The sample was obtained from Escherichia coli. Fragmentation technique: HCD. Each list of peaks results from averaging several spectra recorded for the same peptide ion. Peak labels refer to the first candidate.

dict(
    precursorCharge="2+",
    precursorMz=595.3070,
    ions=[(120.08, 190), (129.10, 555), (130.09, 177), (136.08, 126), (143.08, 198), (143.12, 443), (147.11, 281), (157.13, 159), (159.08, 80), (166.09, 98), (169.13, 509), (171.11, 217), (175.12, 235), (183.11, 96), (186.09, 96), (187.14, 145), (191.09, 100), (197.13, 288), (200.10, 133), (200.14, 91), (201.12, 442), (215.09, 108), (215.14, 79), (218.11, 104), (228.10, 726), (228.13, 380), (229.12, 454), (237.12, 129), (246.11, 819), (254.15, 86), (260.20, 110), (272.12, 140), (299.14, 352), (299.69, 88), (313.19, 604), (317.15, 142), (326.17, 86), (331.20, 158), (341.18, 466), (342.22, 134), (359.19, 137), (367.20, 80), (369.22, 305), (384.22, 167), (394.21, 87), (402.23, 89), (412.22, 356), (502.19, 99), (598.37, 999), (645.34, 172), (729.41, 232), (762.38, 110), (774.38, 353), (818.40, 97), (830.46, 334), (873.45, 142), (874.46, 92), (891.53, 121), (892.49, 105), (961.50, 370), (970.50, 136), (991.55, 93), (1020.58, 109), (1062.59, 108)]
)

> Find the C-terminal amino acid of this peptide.
Residue: arginine (R).

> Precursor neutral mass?
1188.599 Da, the result of (m/z minus 1.00728) times 2.

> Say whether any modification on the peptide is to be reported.
No, nothing to report.

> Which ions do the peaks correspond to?
175.12,y1 +R
598.37,y6
299.69,y6^2
729.41,y7 +M
830.46,y8 +T
961.50,y9 +M
229.12,b2 +VE
201.12,a2

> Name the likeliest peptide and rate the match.
VEMTMPAAIAR
Chance of being right: 0.99
Other possibilities: none close

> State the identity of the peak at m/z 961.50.
Ion y9 is the peak at m/z 961.50: the last 9 residues (MTMPAAIAR), charge 1+.

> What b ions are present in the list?
b2.

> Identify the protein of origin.
Cellulose synthase catalytic subunit [UDP-forming] (bcsA, P37653), residues 701 to 711.